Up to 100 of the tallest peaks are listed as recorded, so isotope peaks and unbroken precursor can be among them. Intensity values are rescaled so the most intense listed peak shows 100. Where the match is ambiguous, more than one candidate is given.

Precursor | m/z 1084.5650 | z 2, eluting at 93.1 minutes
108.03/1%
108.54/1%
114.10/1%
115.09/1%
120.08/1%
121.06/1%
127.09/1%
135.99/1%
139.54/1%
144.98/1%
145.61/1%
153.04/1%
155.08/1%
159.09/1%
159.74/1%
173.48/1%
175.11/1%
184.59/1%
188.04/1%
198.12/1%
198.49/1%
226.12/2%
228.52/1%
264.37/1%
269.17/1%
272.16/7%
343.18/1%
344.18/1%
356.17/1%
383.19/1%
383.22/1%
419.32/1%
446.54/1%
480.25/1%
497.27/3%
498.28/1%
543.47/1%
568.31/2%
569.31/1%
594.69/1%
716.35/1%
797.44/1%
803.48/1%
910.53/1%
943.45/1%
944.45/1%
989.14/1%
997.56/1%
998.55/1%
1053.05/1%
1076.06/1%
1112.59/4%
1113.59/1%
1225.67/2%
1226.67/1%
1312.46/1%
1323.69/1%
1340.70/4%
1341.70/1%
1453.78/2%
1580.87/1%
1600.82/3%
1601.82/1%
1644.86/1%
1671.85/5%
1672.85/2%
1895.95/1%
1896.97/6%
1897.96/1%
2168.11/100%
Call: GVWLARNLSDIDLM[+15.9949]APQPGV, probability 0.90
PTMs: oxidation on M14; Elemental formula: C96H154N26O29S; Monoisotopic mass: 2167.1096 Da; Precursor mass error: +2.7 ppm; Bonds covered: 12 of 19; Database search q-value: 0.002; From protein: Mitochondrial import receptor subunit TOM6 homolog (TOMM6, Q96B49); Neutral mass: 2167.115 Da
Peaks accounted for:
y2: 175.11
y3: 272.16
y5: 497.27
y6: 568.31
y9: 943.45
b3: 343.18
b7: 797.44
b8: 910.53
b9: 997.56
b10: 1112.59
b11: 1225.67
b12: 1340.70
b13: 1453.78
b14: 1600.82
b15: 1671.85
b17: 1896.97
y4-NH3: 383.19
y5-NH3: 480.25
precursor-NH3^2: 1076.06
precursor: 2168.11
Imm-W: 159.09
b3 iso1: 344.18
y5 iso1: 498.28
y6 iso1: 569.31
y9 iso1: 944.45
b10 iso1: 1113.59
b11 iso1: 1226.67
b12 iso1: 1341.70
b14 iso1: 1601.82
b15 iso1: 1672.85
b17 iso1: 1897.96

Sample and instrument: This one is from Homo sapiens. Sample details: run type: fraction series; strain: SK-N-MC expressing HLA-A*02:01; material: cells; health: Ewing sarcoma; treatment: untreated; extract: HLA class I peptides (bb7.2 immunoprecipitation); fraction: 2. Enzyme field: none; sample not digested. Data were collected on Orbitrap Fusion.